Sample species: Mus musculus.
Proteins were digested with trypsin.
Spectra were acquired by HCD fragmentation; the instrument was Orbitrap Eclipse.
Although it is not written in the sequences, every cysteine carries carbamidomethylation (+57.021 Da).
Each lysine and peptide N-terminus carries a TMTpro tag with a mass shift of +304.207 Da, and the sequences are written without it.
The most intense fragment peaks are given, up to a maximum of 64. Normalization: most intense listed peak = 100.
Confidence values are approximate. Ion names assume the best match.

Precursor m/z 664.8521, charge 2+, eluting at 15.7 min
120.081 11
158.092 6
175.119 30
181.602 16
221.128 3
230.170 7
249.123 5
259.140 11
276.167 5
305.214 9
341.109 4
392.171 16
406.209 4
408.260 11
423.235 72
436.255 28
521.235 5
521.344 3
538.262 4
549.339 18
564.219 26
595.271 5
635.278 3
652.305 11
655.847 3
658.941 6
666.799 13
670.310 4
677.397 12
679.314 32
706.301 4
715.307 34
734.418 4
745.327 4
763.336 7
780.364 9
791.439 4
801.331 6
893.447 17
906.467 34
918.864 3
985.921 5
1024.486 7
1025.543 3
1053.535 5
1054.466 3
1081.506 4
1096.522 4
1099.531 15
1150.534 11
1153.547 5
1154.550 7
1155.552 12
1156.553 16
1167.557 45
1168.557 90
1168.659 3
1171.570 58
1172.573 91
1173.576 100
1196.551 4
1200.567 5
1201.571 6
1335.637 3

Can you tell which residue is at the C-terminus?
Arginine, written R.

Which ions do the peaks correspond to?
y3 = 423.235; b6 = 906.467; y1 = 175.119; b1 = 436.255; b2 = 549.339; y8 = 893.447; b3 = 677.397; y6 = 652.305; immonium F = 120.081; a1 = 408.260; y2-NH3 = 259.140; y7 = 780.364; intact tag = 305.214; y7-NH3 = 763.336; y1-NH3 = 158.092; y2 = 276.167; b7 = 1053.535; y4-NH3 = 521.235; y3-NH3 = 406.209; b5 = 791.439; b4 = 734.418; y4 = 538.262; precursor-H2O^2 = 655.847; y6-NH3 = 635.278; a7 = 1025.543; a2 = 521.344

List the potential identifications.
MIQGGDFTR
Probability: 99%

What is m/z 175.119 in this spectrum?
m/z 175.119, ion y1, the last residue (R), charge 1+.

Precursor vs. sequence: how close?
Referenced to the computed m/z of 664.8512, the error is +1.3 ppm.

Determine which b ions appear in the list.
b1, b2, b3, b4, b5, b6 and b7.

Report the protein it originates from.
Peptidyl-prolyl cis-trans isomerase B (Ppib, P24369), residues 101 to 109.